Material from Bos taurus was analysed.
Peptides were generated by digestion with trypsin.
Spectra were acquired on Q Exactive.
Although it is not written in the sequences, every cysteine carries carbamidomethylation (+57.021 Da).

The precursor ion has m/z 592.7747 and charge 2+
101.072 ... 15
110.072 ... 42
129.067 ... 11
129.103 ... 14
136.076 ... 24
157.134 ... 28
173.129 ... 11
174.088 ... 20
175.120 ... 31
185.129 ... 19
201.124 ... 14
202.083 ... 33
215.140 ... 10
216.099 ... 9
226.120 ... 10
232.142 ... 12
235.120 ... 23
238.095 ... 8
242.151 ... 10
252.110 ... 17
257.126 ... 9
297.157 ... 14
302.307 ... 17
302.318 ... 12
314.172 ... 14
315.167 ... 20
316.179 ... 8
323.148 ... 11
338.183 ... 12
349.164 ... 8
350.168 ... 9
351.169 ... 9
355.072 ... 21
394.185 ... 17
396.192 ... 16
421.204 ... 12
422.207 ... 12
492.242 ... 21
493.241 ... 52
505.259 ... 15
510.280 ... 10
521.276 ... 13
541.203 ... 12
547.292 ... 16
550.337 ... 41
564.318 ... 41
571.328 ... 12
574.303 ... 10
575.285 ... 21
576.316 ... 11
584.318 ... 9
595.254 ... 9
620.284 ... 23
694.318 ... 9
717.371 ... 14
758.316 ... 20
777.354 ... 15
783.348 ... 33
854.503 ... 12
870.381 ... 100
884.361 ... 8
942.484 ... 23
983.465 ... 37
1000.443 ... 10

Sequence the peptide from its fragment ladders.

The precursor m/z of 592.7747 at charge 2+ translates to a neutral mass of 1183.535 Da.

y series read C-terminus first; origin at water plus a proton (19.018):
y1 175.120: +156.102 = R
y2 232.142: +57.022 = G
y4 505.259: +273.117 = a gap that may be C(+57.02) + L/I, or S + W (this step gives no order)
y5 620.284: +115.025 = D
y6 783.348: +163.064 = Y
y7 870.381: +87.033 = S
y8 983.465: +113.084 = L/I
Whole peptide (MH+) minus the last y ion: 201.08 = a gap that may be N + S (this step gives no order)

Series: b; read from: N-terminus; start: a proton (1.007):
b2 202.083: +201.076 = a gap that may be N + S (this step gives no order)
b3 315.167: +113.084 = L/I

Together the steps give {201.076}LSYD{273.117}GR, with each open stretch written as its mass. L is written for L/I.

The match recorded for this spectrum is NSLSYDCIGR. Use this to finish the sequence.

201.076 Da is NS, whose residues add up to 201.075.
273.117 Da is C(+57.02)I, whose residues add up to 273.115.
Whole peptide: calculated 1183.529 Da, measured 1183.535.

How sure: confident, 99%
Ions assigned: 175.12 y1 | 232.14 y2 | 505.26 y4 | 620.28 y5 | 783.35 y6 | 870.38 y7 | 983.47 y8 | 492.24 y8(2+) | 202.08 b2 | 315.17 b3 | 297.16 b3-H2O | 174.09 a2 | 136.08 imm(Y)